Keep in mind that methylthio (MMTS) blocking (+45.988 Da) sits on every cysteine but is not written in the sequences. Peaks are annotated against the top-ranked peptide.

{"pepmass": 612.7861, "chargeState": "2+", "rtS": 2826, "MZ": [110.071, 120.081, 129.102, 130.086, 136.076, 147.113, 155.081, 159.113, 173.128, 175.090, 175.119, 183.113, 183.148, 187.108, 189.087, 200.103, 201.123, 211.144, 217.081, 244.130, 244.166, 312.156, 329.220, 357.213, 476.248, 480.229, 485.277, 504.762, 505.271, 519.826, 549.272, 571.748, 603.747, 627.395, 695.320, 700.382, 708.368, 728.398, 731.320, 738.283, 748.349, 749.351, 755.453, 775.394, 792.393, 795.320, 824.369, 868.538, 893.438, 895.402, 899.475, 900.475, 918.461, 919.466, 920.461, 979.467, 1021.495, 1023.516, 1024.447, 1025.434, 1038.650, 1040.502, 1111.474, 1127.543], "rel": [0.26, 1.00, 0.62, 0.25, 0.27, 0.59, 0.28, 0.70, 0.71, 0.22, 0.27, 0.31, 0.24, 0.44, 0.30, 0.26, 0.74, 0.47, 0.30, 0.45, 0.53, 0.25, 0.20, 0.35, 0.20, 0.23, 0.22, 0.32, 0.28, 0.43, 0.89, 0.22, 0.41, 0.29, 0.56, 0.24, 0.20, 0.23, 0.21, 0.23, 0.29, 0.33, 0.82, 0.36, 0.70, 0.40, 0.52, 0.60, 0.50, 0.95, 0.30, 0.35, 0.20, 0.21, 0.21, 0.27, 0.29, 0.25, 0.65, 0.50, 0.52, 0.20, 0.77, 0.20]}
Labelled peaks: y1-H2O+ 129.102 | y1-NH3+ 130.086 | y1+ 147.113 | a2+ 173.128 | b2-H2O+ 183.113 | b2+ 201.123 | b3-H2O+ 312.156 | y4+ 480.229 | y6+ 695.320 | y7+ 824.369 | y8+ 895.402 | y9+ 1024.447 | y10+ 1111.474
Best match: LSEAESQCALK
Confidence in the match: 99%
Other possibilities: none in contention
Modified residues: only the fixed ones | Molecular formula: C49H85N13O19S2 | Precursor mass error: +4.1 ppm | Share of listed intensity explained: 28% | Bond coverage: 7 of 10 | Measured neutral mass: 1223.558 Da

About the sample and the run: Organism of origin: Rattus norvegicus. Sample conditions: strain: BXH6 recombinant inbred; material: liver; genotype: Tuft1 nonsense mutant. The digesting enzyme was trypsin. Acquisition: HCD on Orbitrap Exploris 480.